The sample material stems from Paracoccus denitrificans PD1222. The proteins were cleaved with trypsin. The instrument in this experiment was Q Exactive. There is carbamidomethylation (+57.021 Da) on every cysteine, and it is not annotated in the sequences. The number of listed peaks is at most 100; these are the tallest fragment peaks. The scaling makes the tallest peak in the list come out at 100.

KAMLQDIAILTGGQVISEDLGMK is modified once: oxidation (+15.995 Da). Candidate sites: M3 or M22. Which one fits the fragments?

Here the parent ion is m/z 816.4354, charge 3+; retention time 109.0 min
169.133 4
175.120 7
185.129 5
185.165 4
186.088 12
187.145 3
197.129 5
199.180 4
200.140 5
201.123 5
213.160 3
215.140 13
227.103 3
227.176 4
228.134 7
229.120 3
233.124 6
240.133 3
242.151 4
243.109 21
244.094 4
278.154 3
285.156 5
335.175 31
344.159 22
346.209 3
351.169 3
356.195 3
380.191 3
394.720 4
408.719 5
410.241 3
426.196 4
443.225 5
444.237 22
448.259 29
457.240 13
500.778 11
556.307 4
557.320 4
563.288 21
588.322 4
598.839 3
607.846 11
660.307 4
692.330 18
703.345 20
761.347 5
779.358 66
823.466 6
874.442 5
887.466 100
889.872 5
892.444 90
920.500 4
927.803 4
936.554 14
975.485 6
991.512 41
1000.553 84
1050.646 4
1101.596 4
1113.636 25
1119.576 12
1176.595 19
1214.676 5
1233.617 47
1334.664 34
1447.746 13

The modification must be on M3, not on M22, to fit b8 at 887.466, y8 at 892.444 and b9 at 1000.553. Site assignment: M3 (KAM[Oxidation]LQDIAILTGGQVISEDLGMK).

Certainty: 0.99
Fragment matches: 278.15 = y2 | 335.18 = y3 | 448.26 = y4 | 563.29 = y5 | 692.33 = y6 | 779.36 = y7 | 892.44 = y8 | 991.51 = y9 | 1119.58 = y10 | 1176.60 = y11 | 1233.62 = y12 | 1334.66 = y13 | 1447.75 = y14 | 200.14 = b2 | 588.32 = b5 | 703.35 = b6 | 408.72 = b7++ | 887.47 = b8 | 444.24 = b8++ | 1000.55 = b9 | 500.78 = b9++ | 1113.64 = b10 | 557.32 = b10++ | 1214.68 = b11 | 607.85 = b11++ | 761.35 = y7-H2O | 874.44 = y8-H2O | 823.47 = b8-CH4SO | 936.55 = b9-CH4SO | 598.84 = b11-H2O++ | 185.13 = int IA | 185.17 = int VI-CO | 186.09 = int GQ | 187.15 = int LT-CO | 197.13 = int LT-H2O | 199.18 = int IL-CO | 201.12 = int IS | 213.16 = int VI | 215.14 = int LT | 227.18 = int IL | 228.13 = int QV | 229.12 = int DI | 242.15 = int LQ | 243.11 = int GGQ | 244.09 = int QD | 285.16 = int GQV | 344.16 = int TGGQ